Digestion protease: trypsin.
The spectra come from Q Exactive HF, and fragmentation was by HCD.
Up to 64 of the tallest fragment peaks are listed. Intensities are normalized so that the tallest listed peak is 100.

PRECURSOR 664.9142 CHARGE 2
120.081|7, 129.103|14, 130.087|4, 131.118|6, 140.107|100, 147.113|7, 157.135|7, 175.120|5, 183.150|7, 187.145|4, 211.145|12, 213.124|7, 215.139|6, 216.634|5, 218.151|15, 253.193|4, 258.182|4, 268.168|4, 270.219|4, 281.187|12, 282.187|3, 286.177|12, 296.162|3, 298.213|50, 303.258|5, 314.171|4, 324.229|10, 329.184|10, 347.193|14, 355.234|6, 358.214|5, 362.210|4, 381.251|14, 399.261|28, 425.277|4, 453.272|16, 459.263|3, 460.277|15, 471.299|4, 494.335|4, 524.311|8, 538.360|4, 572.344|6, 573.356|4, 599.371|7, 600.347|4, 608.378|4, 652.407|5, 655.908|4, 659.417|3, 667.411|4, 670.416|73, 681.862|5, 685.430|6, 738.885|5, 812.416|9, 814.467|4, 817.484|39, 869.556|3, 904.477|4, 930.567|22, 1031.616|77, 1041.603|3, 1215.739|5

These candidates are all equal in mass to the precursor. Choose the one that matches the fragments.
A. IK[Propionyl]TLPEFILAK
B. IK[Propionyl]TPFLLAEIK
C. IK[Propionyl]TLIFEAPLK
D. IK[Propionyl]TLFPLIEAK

D - IK[Propionyl]TLFPLIEAK.

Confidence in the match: probable
Annotated peaks: 147.11: y1; 218.15: y2; 347.19: y3; 460.28: y4; 670.42: y6; 817.48: y7; 930.57: y8; 1031.62: y9; 1215.74: y10; 608.38: y10++; 298.21: b2; 399.26: b3; 659.42: b5; 869.56: b7; 129.10: y1-H2O; 130.09: y1-NH3; 329.18: y3-H2O; 652.41: y6-H2O; 599.37: y10-H2O++; 281.19: b2-NH3; 381.25: b3-H2O; 494.34: b4-H2O; 270.22: a2; 655.91: precursor-H2O++; 183.15: internal PL-CO; 187.15: internal TL-CO; 211.15: internal PL; 215.14: internal TL; 258.18: internal K[Propionyl]T-CO; 268.17: internal K[Propionyl]T-H2O; 286.18: internal K[Propionyl]T; 296.16: internal IEA-H2O; 314.17: internal IEA; 324.23: internal PLI; 358.21: internal LFP; 362.21: internal TLF; 453.27: internal PLIE; 459.26: internal TLFP; 471.30: internal LFPL; 524.31: internal PLIEA; 120.08: immonium F